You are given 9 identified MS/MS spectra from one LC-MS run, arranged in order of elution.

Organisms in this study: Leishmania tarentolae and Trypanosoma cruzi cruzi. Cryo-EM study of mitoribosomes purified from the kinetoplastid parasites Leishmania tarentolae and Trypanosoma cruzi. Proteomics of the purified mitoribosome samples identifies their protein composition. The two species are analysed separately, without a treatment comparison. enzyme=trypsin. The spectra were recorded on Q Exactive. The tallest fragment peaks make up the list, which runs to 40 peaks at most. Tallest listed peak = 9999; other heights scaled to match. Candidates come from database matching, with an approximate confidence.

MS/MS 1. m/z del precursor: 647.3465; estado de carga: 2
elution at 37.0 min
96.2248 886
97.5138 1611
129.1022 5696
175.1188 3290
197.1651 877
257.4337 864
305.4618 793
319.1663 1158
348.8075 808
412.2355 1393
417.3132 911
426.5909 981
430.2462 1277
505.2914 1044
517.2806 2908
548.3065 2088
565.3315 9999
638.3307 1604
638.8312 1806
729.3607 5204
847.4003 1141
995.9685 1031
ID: GMKLSPDPHRR - fairly confident, 90%
PTMs: none
Molecular formula: C54H92N20O15S
Error: +1.0 ppm
Backbone bonds with an ion: 4 of 10
Peaks accounted for: y1 175.1188, b4-H2O 412.2355, b4 430.2462, b5 517.2806, y4-NH3 548.3065, y4 565.3315, parent-NH3^2 638.8312, b7 729.3607

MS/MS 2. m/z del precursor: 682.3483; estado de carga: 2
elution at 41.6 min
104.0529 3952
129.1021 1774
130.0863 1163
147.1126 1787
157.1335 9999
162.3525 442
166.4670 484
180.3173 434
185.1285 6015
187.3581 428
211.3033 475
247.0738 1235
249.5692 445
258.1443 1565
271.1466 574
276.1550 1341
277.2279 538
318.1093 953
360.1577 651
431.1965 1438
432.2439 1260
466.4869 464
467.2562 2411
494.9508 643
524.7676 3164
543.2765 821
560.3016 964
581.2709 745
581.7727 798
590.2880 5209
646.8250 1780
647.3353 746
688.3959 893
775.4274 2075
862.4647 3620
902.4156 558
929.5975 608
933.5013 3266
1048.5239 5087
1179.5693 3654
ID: ALMDASSKQGVEK - confident, 99%
PTMs: none
Molecular formula: C56H98N16O21S
Error: +0.5 ppm
Backbone bonds with an ion: 11 of 12
Peaks accounted for: imm(M) 104.0529, y1-H2O 129.1021, y1-NH3 130.0863, y1 147.1126, a2 157.1335, b2 185.1285, int. MD 247.0738, y2-H2O 258.1443, y2 276.1550, int. MDA 318.1093, int. LMD 360.1577, b4 431.1965, y4 432.2439, y9^2 467.2562, y10^2 524.7676, y5-NH3 543.2765, y5 560.3016, y11-NH3^2 581.7727, y11^2 590.2880, y12^2 646.8250, y6 688.3959, y7 775.4274, y8 862.4647, y9 933.5013, y10 1048.5239, y11 1179.5693

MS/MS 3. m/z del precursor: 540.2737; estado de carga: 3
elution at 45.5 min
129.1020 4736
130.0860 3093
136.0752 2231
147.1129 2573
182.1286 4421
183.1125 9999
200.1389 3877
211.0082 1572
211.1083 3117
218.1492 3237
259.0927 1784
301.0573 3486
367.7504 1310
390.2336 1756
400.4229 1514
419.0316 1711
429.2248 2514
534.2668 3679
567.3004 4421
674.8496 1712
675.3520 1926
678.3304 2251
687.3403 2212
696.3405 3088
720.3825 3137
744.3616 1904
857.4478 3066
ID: QVEEYLHSKDTAAK - confident, 99%
PTMs: none
Molecular formula: C70H111N19O25
Error: -0.4 ppm
Backbone bonds with an ion: 7 of 13
Peaks accounted for: y1-H2O 129.1020, y1-NH3 130.0860, imm(Y) 136.0752, y1 147.1129, a2 200.1389, b2-NH3 211.1083, y2 218.1492, int. EE 259.0927, y4 390.2336, y8^2 429.2248, parent-H2O^3 534.2668, y10^2 567.3004, y12-H2O^2 687.3403, y12^2 696.3405, y7 720.3825, b6-H2O 744.3616, y8 857.4478

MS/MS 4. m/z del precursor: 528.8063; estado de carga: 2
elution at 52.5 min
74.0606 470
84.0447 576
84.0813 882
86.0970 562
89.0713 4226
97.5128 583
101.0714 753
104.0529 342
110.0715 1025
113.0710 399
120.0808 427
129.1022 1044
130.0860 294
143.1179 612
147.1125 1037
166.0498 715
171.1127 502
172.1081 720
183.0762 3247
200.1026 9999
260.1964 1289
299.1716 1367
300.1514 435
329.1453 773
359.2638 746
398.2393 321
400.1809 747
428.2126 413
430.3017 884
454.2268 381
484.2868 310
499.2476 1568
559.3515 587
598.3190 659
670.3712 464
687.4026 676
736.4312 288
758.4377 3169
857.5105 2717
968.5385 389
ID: AQVAQEAVLK - confident, 99%
PTMs: none
Molecular formula: C46H81N13O15
Error: +0.5 ppm
Backbone bonds with an ion: 7 of 9
Peaks accounted for: imm(E-H2O) 84.0447, imm(K-NH3) 84.0813, imm(L/I) 86.0970, imm(Q) 101.0714, y1-H2O 129.1022, y1-NH3 130.0860, int. VA-CO 143.1179, y1 147.1125, int. VA 171.1127, a2 172.1081, b2-NH3 183.0762, b2 200.1026, y2 260.1964, b3 299.1716, int. AQE 329.1453, y3 359.2638, int. AQEA 400.1809, int. VAQE 428.2126, y4 430.3017, y9-H2O^2 484.2868, y6-NH3 670.3712, y6 687.4026, y7 758.4377, y8 857.5105, y9-NH3 968.5385

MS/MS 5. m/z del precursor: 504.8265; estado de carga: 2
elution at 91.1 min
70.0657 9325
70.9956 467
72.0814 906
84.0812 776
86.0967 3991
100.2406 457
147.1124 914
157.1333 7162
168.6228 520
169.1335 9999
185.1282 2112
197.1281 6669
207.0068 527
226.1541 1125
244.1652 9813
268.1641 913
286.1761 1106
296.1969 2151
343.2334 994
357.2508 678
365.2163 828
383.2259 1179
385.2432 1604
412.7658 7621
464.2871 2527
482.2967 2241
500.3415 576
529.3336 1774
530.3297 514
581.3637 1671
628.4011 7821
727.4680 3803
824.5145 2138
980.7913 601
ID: ALPVVSVVPK - confident, 99%
PTMs: none
Molecular formula: C48H85N11O12
Error: +0.5 ppm
Backbone bonds with an ion: 7 of 9
Peaks accounted for: imm(P) 70.0657, imm(V) 72.0814, imm(K-NH3) 84.0812, imm(L/I) 86.0967, y1 147.1124, a2 157.1333, int. PV-CO 169.1335, b2 185.1282, int. PV 197.1281, y2-H2O 226.1541, y2 244.1652, int. VVS-H2O 268.1641, int. VVS 286.1761, int. PVV 296.1969, y3 343.2334, int. PVVS 383.2259, int. VVSV 385.2432, y8^2 412.7658, int. PVVSV 482.2967, y5 529.3336, int. PVVSVV 581.3637, y6 628.4011, y7 727.4680, y8 824.5145

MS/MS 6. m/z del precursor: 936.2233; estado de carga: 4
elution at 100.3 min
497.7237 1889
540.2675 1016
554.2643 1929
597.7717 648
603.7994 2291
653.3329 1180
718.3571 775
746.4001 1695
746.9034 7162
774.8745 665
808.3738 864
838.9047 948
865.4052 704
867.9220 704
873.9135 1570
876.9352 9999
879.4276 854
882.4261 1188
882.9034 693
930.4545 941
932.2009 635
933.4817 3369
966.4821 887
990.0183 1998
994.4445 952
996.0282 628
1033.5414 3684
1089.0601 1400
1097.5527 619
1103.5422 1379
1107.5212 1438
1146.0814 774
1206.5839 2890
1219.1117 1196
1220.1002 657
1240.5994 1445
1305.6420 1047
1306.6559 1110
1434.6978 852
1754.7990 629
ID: YAAEHHVADIVVENQSLLPSTQVHHSTSTSGSALR - fairly confident, 90%
PTMs: none
Molecular formula: C160H253N49O55
Error: +3.6 ppm
Backbone bonds with an ion: 14 of 34
Peaks accounted for: b9^2 497.7237, b10^2 554.2643, b11^2 603.7994, b12^2 653.3329, b14^2 774.8745, b7 808.3738, b15^2 838.9047, y17-H2O^2 867.9220, b16-NH3^2 873.9135, y17^2 876.9352, b16^2 882.4261, b17-NH3^2 930.4545, y18^2 933.4817, y10 966.4821, y19^2 990.0183, b9 994.4445, y20^2 1033.5414, y21-NH3^2 1089.0601, y21^2 1097.5527, y11 1103.5422, b10 1107.5212, y22-NH3^2 1146.0814, b11 1206.5839, y23^2 1219.1117, y12 1240.5994, b12 1305.6420, b12 13C 1306.6559, b13 1434.6978

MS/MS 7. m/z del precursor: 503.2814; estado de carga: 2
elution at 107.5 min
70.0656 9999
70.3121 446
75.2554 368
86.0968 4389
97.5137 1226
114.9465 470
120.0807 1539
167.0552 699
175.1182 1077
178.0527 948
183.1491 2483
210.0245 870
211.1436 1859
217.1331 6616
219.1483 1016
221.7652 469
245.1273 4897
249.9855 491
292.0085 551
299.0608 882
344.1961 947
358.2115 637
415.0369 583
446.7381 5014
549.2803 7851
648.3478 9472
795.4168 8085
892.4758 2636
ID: IPFVGSVMR - confident, 99%
PTMs: none
Molecular formula: C46H76N12O11S
Error: +0.5 ppm
Backbone bonds with an ion: 5 of 8
Peaks accounted for: imm(P) 70.0656, imm(L/I) 86.0968, imm(F) 120.0807, y1 175.1182, a2 183.1491, b2 211.1436, int. PF-CO 217.1331, int. PF 245.1273, int. PFV 344.1961, b3 358.2115, y8^2 446.7381, y5 549.2803, y6 648.3478, y7 795.4168, y8 892.4758

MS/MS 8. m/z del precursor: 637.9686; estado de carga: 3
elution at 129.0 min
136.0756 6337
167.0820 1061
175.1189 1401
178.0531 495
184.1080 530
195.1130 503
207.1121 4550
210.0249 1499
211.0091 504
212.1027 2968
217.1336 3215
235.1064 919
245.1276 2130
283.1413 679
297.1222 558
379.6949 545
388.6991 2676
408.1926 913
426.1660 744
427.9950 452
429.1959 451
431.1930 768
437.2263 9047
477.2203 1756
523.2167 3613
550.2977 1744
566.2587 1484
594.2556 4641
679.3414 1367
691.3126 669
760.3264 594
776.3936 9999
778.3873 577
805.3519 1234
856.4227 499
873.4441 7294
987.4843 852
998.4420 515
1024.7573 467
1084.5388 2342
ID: AYPFYDAPNPPEFVER - confident, 99%
PTMs: none
Molecular formula: C91H122N20O26
Error: +0.0 ppm
Backbone bonds with an ion: 8 of 15
Peaks accounted for: imm(Y) 136.0756, y1 175.1189, int. PN-CO 184.1080, int. PP 195.1130, a2 207.1121, int. PN 212.1027, int. PF-CO 217.1336, b2 235.1064, int. PF 245.1276, int. APN 283.1413, y6-H2O^2 379.6949, y6^2 388.6991, int. YPF 408.1926, int. FYD 426.1660, y7^2 437.2263, int. PFYD 523.2167, y4 550.2977, int. PFYDA 594.2556, y5 679.3414, y6 776.3936, y7-NH3 856.4227, y7 873.4441, y8 987.4843, y9 1084.5388

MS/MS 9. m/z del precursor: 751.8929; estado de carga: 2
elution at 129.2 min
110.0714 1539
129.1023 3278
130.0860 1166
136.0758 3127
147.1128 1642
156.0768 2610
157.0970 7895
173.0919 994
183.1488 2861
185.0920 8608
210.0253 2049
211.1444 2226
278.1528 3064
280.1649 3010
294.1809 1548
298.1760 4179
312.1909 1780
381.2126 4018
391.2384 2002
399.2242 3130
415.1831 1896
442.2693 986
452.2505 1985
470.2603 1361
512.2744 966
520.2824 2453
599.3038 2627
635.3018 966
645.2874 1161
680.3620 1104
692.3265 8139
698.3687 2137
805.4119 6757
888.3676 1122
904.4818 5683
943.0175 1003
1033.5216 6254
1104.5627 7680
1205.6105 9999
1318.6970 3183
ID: SPLTAEVLGDELMK - confident, 99%
PTMs: none
Molecular formula: C65H111N15O23S
Error: +1.0 ppm
Backbone bonds with an ion: 12 of 13
Peaks accounted for: y1-H2O 129.1023, y1-NH3 130.0860, y1 147.1128, a2 157.0970, int. TA 173.0919, int. PL-CO 183.1488, b2 185.0920, int. PL 211.1444, y2 278.1528, b3-H2O 280.1649, int. PLT-H2O 294.1809, b3 298.1760, int. PLT 312.1909, b4-H2O 381.2126, y3 391.2384, b4 399.2242, int. LGDE 415.1831, a5 442.2693, b5-H2O 452.2505, b5 470.2603, int. PLTAE 512.2744, y4 520.2824, b6 599.3038, y5 635.3018, b7-H2O 680.3620, y6 692.3265, b7 698.3687, y7 805.4119, y8 904.4818, y9 1033.5216, y10 1104.5627, y11 1205.6105, y12 1318.6970